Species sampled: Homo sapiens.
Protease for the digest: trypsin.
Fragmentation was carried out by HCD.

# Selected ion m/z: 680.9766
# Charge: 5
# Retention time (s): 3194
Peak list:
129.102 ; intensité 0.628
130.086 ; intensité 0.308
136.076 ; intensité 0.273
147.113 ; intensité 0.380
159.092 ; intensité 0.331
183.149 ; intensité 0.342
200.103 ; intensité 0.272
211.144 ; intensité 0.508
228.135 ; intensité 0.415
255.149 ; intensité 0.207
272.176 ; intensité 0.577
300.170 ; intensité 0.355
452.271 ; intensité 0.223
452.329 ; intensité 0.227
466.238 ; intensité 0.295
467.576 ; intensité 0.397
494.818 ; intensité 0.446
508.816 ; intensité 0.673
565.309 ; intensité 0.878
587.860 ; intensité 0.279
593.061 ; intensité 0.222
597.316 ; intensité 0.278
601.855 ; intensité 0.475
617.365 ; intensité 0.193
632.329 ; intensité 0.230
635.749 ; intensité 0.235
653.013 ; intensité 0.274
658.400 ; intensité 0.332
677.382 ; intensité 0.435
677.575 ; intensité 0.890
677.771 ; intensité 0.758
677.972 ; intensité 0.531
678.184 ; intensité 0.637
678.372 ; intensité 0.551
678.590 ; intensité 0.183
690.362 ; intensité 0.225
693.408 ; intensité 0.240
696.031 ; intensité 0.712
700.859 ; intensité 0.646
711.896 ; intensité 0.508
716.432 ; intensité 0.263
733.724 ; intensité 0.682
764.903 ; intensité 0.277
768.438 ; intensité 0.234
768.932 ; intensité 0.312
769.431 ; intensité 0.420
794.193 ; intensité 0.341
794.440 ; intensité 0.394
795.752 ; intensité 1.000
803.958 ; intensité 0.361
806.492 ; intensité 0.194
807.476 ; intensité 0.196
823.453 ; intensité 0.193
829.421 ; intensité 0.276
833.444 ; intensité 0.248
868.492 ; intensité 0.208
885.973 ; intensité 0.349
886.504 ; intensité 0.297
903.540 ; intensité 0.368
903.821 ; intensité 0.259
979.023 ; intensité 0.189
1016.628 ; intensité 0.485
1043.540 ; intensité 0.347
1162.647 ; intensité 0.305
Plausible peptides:
  LNTHVKPLIWIESVIEKHSHSRIEYMIK, 99%
Calculated monoisotopic mass: 3399.8489 Da | Precursor mass error: -0.7 ppm | Intensity explained: 67% | Bond coverage: 15 of 27 | From protein: AP-1 complex subunit mu-1 (AP1M1, Q9BXS5) | Measured neutral mass: 3399.847 Da | Order not shown by the fragments: L1-N2, T3-H4, P7-L8, S13-V14, S19-I27
Fragment ions: y19³⁺ at 795.752, precursor-NH3⁵⁺ at 677.575, b5 at 565.309, precursor-NH3⁵⁺ iso1 at 677.771, y17³⁺ at 696.031, y18³⁺ at 733.724, b9²⁺ at 508.816, y11²⁺ at 700.859, y1-H2O at 129.102, internal-IW-CO at 272.176, precursor-NH3⁵⁺ iso2 at 677.972, internal-PL at 211.144, b9 at 1016.628, b10²⁺ at 601.855, precursor-H2O⁵⁺ at 677.382, b2 at 228.135, y11³⁺ at 467.576, y1 at 147.113, b8 at 903.540, internal-IW at 300.170, y14²⁺ at 885.973, y17²⁺ at 1043.540, internal-PL-CO at 183.149, b11²⁺ at 658.400, immonium W at 159.092, y1-NH3 at 130.086, b8-NH3 at 886.504, b4 at 466.238, y12²⁺ at 764.903, y13²⁺ at 829.421, y16³⁺ at 653.013, immonium Y at 136.076, y20³⁺ at 833.444, b6 at 693.408, y10²⁺ at 632.329, b8²⁺ at 452.271, y16²⁺ at 979.023